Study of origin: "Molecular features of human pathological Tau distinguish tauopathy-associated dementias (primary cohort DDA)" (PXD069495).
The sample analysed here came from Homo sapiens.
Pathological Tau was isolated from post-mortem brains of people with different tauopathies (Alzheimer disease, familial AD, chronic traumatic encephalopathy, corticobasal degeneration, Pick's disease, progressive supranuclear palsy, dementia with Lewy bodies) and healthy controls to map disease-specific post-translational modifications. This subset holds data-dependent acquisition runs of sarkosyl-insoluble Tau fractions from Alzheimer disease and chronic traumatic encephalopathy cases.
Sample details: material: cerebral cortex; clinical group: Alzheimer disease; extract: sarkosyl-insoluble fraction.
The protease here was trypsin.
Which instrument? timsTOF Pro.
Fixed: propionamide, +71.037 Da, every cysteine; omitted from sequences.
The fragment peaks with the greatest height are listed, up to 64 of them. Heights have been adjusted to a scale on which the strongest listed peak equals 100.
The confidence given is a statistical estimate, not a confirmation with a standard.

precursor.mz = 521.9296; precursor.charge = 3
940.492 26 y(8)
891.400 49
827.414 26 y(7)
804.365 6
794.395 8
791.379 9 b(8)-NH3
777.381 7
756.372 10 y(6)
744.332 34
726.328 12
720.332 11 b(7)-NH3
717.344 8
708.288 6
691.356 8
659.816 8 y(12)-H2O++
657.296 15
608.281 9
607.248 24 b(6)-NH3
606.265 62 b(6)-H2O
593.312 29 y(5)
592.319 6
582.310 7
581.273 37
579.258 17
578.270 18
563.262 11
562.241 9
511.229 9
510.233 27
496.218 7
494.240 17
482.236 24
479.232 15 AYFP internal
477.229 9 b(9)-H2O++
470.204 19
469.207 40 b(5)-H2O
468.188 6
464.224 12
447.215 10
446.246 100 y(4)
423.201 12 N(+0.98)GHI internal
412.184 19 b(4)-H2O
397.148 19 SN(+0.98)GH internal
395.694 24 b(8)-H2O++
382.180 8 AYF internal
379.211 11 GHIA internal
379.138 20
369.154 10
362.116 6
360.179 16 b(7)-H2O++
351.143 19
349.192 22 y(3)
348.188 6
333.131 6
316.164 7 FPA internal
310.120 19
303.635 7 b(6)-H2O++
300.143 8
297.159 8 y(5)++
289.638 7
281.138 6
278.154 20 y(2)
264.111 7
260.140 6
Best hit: QVSN(+0.98)GHIAYFPAMK (prob. 70%)